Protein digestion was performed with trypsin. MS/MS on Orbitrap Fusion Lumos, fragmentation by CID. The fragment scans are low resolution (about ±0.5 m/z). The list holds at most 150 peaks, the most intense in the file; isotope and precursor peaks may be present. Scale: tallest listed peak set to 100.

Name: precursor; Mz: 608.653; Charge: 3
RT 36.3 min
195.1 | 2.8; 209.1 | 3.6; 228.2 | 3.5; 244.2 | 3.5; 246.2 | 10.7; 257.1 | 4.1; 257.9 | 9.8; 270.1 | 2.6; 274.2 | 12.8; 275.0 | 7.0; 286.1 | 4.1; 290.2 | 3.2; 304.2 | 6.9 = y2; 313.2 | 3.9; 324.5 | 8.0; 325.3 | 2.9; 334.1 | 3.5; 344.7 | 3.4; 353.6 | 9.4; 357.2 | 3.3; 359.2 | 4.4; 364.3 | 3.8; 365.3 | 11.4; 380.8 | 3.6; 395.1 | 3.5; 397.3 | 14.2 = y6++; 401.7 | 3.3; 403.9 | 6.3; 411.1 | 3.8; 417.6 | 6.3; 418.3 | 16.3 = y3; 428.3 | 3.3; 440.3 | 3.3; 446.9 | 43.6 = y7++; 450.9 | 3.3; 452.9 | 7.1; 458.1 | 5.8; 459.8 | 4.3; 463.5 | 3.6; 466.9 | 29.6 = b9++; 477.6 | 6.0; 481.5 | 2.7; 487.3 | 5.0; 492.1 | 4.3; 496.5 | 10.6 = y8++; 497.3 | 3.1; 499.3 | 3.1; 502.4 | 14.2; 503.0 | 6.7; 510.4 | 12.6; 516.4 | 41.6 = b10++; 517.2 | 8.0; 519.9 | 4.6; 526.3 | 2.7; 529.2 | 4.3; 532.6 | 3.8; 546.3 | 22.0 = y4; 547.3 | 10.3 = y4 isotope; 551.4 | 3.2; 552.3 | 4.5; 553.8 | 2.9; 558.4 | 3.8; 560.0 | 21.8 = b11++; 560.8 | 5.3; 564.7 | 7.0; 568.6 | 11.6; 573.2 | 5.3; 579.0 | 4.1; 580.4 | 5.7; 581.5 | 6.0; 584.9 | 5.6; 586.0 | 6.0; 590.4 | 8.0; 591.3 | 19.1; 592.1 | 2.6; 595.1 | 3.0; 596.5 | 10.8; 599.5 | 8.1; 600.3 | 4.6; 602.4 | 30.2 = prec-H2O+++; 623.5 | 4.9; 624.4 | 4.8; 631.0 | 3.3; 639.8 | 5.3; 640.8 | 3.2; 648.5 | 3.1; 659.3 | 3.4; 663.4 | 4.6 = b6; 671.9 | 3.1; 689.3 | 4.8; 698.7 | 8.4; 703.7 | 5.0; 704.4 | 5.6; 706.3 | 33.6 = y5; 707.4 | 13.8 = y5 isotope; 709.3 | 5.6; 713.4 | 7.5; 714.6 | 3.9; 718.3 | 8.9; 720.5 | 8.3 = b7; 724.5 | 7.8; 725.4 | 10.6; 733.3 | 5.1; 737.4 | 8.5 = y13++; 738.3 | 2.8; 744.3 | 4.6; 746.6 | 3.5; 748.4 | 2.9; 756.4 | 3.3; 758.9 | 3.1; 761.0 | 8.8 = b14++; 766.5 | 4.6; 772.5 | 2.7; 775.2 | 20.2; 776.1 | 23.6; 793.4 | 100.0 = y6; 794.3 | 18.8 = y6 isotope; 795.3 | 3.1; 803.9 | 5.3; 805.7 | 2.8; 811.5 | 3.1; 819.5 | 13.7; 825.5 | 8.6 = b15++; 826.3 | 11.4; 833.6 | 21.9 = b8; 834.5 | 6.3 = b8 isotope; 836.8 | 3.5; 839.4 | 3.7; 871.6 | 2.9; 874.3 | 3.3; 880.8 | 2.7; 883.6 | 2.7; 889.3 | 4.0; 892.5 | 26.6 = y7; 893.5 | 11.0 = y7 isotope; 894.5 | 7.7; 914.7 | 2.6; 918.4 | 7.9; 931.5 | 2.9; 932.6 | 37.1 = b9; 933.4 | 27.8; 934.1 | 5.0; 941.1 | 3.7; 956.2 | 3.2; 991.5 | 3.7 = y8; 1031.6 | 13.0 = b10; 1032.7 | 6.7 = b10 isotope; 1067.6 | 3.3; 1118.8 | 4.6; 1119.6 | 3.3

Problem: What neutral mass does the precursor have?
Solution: 1822.937 Da, i.e. (m/z − 1.00728) × 3.

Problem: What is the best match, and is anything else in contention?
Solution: LTHLPTGIVVSC[+57.0215]QNER [very high]